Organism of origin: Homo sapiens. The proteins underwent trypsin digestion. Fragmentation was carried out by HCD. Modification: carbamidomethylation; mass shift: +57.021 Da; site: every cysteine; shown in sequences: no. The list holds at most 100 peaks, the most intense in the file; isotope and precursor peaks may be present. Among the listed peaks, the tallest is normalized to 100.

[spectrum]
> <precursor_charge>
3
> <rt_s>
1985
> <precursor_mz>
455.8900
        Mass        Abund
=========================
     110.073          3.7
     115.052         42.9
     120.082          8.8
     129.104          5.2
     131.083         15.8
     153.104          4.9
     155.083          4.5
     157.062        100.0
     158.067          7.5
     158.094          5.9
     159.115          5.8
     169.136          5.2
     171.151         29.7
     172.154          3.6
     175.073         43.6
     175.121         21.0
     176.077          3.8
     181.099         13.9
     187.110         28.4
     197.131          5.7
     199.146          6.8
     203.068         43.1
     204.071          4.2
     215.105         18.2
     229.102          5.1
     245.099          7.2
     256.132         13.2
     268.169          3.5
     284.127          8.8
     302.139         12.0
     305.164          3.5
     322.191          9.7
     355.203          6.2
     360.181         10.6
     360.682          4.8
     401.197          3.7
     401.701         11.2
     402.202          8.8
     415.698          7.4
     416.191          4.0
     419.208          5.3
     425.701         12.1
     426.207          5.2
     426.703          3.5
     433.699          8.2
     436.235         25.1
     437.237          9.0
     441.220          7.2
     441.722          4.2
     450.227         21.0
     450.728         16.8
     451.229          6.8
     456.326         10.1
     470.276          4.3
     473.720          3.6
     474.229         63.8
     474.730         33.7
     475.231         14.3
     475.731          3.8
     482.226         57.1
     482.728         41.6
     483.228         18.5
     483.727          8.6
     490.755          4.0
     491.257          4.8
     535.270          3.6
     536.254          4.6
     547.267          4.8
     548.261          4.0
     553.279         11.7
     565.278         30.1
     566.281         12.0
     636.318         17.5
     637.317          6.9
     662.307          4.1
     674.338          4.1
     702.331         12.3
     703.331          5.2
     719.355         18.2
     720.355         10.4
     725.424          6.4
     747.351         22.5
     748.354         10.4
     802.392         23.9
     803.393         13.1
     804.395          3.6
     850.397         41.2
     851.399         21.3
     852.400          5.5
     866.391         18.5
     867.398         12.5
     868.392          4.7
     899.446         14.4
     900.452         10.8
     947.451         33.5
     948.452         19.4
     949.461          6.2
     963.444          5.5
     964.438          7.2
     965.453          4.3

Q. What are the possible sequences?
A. SDVVPMTAENFR
Estimated confidence: 0.99
Could also be: none

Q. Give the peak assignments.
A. 120.08: immonium F; 158.09: y1-NH3; 175.07: a2; 175.12: y1; 176.08: a2 isotope; 203.07: b2; 204.07: b2 isotope; 284.13: b3-H2O; 302.14: b3; 305.16: y2-NH3; 322.19: y2; 360.18: y6-H2O++; 360.68: y6-H2O++ isotope; 419.21: y3-NH3; 425.70: y7-H2O++; 426.21: y7-H2O++ isotope; 436.24: y3; 437.24: y3 isotope; 474.23: y8-H2O++; 474.73: y8-H2O++ isotope; 475.23: y8-H2O++ 2nd isotope; 475.73: y8-H2O++ 3rd isotope; 547.27: y4-H2O; 565.28: y4; 566.28: y4 isotope; 636.32: y5; 637.32: y5 isotope; 719.36: y6-H2O; 720.36: y6-H2O isotope; 850.40: y7-H2O; 851.40: y7-H2O isotope; 852.40: y7-H2O 2nd isotope; 947.45: y8-H2O; 948.45: y8-H2O isotope; 949.46: y8-H2O 2nd isotope; 965.45: y8

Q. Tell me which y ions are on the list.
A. y1, y2, y3, y4, y5 and y8.

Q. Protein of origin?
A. Peptidyl-prolyl cis-trans isomerase E (PPIE, Q9UNP9), residues 162 to 173.

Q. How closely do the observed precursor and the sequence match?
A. m/z calculated: 455.8871. Resulting error: +6.4 ppm.

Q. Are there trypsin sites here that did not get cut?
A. None were missed.